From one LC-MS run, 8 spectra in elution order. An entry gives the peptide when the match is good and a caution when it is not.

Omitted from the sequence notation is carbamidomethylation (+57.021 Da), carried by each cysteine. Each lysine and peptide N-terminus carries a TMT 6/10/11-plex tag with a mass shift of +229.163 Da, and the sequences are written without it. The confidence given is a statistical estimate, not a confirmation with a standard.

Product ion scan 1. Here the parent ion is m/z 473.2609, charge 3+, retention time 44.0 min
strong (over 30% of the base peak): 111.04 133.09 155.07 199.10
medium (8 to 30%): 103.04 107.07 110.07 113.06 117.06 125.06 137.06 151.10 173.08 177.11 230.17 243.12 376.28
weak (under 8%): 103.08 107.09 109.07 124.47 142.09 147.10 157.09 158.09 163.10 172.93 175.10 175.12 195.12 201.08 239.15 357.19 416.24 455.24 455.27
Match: unidentified

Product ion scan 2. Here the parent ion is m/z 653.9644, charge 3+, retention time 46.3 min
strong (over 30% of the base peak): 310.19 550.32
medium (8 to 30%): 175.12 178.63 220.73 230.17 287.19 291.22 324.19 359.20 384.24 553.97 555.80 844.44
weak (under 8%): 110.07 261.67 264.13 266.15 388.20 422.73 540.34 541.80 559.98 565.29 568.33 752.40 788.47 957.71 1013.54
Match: no reliable match

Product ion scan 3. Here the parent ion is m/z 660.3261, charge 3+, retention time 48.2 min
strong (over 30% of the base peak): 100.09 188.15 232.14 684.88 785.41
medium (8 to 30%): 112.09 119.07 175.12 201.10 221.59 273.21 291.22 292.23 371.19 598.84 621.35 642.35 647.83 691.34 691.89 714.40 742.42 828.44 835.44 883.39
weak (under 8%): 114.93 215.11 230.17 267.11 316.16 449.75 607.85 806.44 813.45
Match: unassigned

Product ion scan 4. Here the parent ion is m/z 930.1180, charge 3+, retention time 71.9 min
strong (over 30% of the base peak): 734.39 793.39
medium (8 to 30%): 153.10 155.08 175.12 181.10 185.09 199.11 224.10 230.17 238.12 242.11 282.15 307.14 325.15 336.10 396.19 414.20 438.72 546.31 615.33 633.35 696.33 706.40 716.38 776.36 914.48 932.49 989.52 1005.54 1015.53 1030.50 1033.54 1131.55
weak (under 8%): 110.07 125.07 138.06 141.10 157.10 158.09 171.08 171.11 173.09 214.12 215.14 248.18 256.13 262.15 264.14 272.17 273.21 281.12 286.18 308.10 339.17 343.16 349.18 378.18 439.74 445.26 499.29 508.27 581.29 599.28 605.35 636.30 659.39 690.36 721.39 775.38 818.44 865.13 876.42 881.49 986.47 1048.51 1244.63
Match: no peptide assigned

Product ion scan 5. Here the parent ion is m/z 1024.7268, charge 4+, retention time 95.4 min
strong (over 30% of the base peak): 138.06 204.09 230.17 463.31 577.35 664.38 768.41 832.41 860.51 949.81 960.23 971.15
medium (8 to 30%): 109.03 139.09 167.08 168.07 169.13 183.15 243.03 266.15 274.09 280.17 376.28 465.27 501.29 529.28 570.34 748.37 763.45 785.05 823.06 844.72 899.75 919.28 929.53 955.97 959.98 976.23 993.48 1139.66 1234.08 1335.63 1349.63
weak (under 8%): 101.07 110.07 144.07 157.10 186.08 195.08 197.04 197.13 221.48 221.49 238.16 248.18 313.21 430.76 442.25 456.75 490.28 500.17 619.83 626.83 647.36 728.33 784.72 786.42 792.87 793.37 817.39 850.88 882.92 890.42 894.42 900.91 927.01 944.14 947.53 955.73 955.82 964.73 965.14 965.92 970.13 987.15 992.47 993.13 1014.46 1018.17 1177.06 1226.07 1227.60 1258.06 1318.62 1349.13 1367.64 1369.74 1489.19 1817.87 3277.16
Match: M[Oxidation]ESLGS[Phospho]PRTEEDRENTQIDDTEPLS[Phospho]PVSNSK (low); or M[Oxidation]ES[Phospho]LGSPRTEEDRENTQIDDTEPLS[Phospho]PVSNSK (very low); or M[Oxidation]ESLGSPRTEEDRENT[Phospho]QIDDTEPLS[Phospho]PVSNSK (very low)
The doubt is over which residue is modified.
Fragment assignments (best match): 664.38 -> y4, 230.17 -> intact tag, 860.51 -> y6, 577.35 -> y3, 832.41 -> b6-H3PO4, 463.31 -> y2, 465.27 -> y7-H3PO4(2+), 1139.66 -> y9-H3PO4, 376.28 -> y1, 763.45 -> y5, 1349.63 -> b10-CH4SO, 929.53 -> y7-H3PO4, 529.28 -> b3-CH4SO, 570.34 -> y9-H3PO4(2+), 728.33 -> internal PRTEED, 430.76 -> y6(2+), 1369.74 -> y11-H3PO4, 442.25 -> b2-CH4SO, 647.36 -> y4-NH3, 101.07 -> immonium Q

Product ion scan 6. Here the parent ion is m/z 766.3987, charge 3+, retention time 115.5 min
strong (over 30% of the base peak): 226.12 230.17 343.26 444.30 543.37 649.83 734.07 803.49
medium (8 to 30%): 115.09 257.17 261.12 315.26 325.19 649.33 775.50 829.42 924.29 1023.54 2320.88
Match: LTVPYVPQVTDEDRLS[Phospho]R (high)
Fragment assignments: 543.37 -> b3, 230.17 -> intact tag, 803.49 -> b5, 226.12 -> internal PQ, 444.30 -> b2, 343.26 -> b1, 775.50 -> a5, 315.26 -> a1, 257.17 -> y4-H3PO4(2+), 261.12 -> internal PY, 325.19 -> internal VPQ, 649.33 -> y11-H3PO4(2+)

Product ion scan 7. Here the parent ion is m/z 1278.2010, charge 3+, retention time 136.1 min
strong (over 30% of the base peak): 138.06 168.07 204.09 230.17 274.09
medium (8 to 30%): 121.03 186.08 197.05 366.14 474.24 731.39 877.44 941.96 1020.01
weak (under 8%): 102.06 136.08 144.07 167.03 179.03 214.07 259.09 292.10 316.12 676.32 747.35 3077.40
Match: unknown

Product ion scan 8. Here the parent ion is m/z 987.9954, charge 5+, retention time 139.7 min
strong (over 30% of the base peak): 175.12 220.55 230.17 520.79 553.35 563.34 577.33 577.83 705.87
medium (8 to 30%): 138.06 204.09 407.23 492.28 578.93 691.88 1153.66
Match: no reliable match

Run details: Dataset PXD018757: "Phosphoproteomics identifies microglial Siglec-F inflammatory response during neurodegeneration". Species: Mus musculus. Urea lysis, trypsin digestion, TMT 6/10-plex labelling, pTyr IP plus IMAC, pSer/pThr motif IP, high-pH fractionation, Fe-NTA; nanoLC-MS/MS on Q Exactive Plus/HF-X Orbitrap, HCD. Recorded for this sample: method: TMT labelled, phosphopeptide enrichment, LC-MS/MS. Protein cleavage by trypsin. Ions fragmented via HCD.